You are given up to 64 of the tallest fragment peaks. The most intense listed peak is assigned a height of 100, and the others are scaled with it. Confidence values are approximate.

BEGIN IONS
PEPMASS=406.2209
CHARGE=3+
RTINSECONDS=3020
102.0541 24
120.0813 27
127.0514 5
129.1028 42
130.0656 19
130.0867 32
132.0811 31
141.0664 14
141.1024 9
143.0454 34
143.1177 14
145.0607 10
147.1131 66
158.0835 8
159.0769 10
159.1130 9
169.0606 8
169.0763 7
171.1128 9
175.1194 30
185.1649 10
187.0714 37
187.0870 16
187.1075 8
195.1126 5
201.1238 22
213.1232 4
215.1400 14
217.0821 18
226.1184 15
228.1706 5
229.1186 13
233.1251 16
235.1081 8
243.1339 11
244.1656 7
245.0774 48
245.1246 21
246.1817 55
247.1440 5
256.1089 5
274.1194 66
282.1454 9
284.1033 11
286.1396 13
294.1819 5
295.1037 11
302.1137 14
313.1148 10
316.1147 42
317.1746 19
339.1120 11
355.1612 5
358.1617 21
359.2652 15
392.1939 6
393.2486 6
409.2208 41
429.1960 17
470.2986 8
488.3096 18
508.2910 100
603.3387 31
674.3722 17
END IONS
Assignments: 102.0541 (Imm-E), 127.0514 (b2-H2O), 129.1028 (y1-H2O), 130.0867 (y1-NH3), 145.0607 (b2), 147.1131 (y1), 226.1184 (b3-H2O), 228.1706 (y2-H2O), 246.1817 (y2), 286.1396 (VEG internal), 316.1147 (ADE internal), 355.1612 (b4-H2O), 358.1617 (DEI internal), 359.2652 (y3), 429.1960 (LADE internal), 470.2986 (y4-H2O), 488.3096 (y4), 603.3387 (y5), 674.3722 (y6)
Candidate: GSVEGLADEIVK [0.99]
Calculated monoisotopic mass: 1215.6347 Da
Precursor error: +5.1 ppm
Cleavages seen: 7 of 11
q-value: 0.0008
Source protein: Alcohol dehydrogenase iron-type/glycerol dehydrogenase GldA domain-containing protein (HMPREF9195_02382, A0AA87TDX6)
Observed mass: 1215.641 Da
Order not fixed by the main ion series: G1-S2, V3-L6

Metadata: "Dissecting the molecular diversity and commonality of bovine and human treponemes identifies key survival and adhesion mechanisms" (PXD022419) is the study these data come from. Sample conditions: material: cell pellet. Proteolysis was carried out with trypsin. These spectra were measured on Q Exactive.